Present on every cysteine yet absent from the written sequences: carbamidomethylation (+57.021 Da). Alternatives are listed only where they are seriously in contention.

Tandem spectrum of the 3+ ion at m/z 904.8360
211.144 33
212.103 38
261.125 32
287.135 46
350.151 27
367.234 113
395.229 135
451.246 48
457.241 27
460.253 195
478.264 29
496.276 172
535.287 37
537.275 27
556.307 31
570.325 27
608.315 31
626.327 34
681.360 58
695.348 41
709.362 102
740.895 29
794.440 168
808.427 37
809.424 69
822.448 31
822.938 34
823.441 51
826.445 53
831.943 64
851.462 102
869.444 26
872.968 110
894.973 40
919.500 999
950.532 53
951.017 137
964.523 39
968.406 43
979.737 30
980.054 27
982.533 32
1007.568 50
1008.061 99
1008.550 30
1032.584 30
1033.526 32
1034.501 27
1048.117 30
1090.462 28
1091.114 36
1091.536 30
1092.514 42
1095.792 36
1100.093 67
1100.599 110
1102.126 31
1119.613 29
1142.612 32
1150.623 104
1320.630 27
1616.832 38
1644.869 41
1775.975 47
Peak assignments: 537.275 (y4) | 608.315 (y5) | 709.362 (y6) | 822.448 (y7) | 919.500 (y8) | 460.253 (y8++) | 1032.584 (y9) | 1119.613 (y10) | 1616.832 (y15) | 872.968 (y16++) | 951.017 (y18++) | 1007.568 (y19++) | 1100.093 (y21++) | 1150.623 (y22++) | 570.325 (b6) | 451.246 (y8-H2O++) | 395.229 (b4-NH3) | 496.276 (b5-NH3) | 681.360 (b7-NH3) | 794.440 (b8-NH3) | 851.462 (b9-NH3) | 950.532 (b10-NH3) | 831.943 (b17-NH3++) | 1775.975 (b18-NH3) | 211.144 (int IP) | 287.135 (int TGQ) | 1008.061 (y19++ isotope) | 1100.599 (y21++ isotope)
Matches:
  QVAITGQLGVKPQTGNSIPLTATNFR selected as M+1 (prob. 0.90)
Modifications: none
Formula: C119H199N35O37
Calculated mass: 2710.4766 Da
Bonds covered: 14 of 25
Species: Homo sapiens
Neutral mass: 2711.486 Da (M+1 peak)

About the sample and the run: This one is from Homo sapiens. Sample conditions: strain: U2OS; treatment: untreated; time: 0 h; extract: His10-SUMO-2 conjugate purification (denaturing). Peptides were generated by digestion with trypsin. Frag. method: HCD.